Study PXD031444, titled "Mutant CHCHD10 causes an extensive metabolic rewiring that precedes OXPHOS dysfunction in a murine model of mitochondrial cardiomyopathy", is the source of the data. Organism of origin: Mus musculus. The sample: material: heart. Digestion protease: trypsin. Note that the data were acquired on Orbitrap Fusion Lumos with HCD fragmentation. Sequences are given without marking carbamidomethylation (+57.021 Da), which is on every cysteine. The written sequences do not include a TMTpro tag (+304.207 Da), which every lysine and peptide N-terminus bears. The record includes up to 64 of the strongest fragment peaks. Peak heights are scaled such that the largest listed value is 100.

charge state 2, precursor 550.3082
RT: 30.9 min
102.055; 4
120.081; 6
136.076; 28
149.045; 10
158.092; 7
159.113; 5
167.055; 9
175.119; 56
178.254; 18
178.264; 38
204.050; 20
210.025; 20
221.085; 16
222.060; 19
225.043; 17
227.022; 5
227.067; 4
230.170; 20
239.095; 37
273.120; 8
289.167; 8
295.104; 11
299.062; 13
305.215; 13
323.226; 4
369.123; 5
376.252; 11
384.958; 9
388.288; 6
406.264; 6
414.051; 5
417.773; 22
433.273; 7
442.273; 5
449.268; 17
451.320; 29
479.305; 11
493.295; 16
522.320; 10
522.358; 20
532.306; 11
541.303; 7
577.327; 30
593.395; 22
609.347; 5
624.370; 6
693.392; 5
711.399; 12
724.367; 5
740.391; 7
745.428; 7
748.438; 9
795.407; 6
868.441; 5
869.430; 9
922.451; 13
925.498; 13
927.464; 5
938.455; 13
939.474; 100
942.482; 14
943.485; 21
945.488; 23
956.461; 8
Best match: ATFSVDR
Probability correct: 0.85
Other candidates: other 0.15
Modified residues: only the fixed ones | Elemental formula: C42[13C]7H79N11[15N]2O15 | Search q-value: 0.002 | Protein match: Immunoglobulin heavy variable V1-11 (Ighv1-11, A0A0A6YWI9) | Residues: 87-93 | Measured neutral mass: 1098.602 Da | Residues whose order the peaks leave open: T2-F3, V5-D6
Peak annotations:
175.119,y1
724.367,y6
376.252,b1
624.370,b3
711.399,b4
925.498,b6
158.092,y1-NH3
273.120,y2-NH3
693.392,b4-H2O
541.303,precursor-H2O++
120.081,immonium F
305.215,whole tag